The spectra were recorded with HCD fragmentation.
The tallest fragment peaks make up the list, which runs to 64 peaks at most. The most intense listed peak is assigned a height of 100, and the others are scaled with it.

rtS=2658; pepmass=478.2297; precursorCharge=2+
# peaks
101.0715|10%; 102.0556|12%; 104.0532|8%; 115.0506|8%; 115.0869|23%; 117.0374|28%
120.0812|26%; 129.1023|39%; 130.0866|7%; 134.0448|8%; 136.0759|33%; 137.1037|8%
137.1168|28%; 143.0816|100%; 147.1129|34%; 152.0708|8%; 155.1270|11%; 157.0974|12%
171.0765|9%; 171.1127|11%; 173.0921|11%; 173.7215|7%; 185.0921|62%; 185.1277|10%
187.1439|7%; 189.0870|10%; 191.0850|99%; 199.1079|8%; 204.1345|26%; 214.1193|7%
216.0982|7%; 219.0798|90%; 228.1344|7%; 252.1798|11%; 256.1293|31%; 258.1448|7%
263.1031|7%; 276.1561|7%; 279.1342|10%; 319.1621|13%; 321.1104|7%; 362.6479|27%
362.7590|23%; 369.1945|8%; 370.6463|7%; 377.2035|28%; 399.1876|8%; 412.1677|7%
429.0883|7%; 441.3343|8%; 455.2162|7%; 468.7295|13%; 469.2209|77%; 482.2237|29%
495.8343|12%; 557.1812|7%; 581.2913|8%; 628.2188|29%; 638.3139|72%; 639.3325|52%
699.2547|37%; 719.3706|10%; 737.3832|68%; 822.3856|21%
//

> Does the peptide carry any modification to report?
Yes. Reportable: deamidation on N7.

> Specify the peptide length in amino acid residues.
9 residues.

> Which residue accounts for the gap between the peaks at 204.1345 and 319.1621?
Gap of 115.0276 observed, consistent with residue mass 115.0269 for asparagine (N) with deamidation.

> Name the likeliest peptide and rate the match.
SMVGVYN(+0.98)GK
Estimated probability: 0.99
Could also be: none close

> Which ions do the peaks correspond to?
  191.0850 a2
  219.0798 b2
  469.2209 precursor-H2O²⁺
  638.3139 y6
  737.3832 y7
  129.1023 y1-H2O
  147.1129 y1
  136.0759 imm. Y
  482.2237 y4
  204.1345 y2
  319.1621 y3
  581.2913 y5
  369.1945 y7²⁺
  104.0532 imm. M
  130.0866 y1-NH3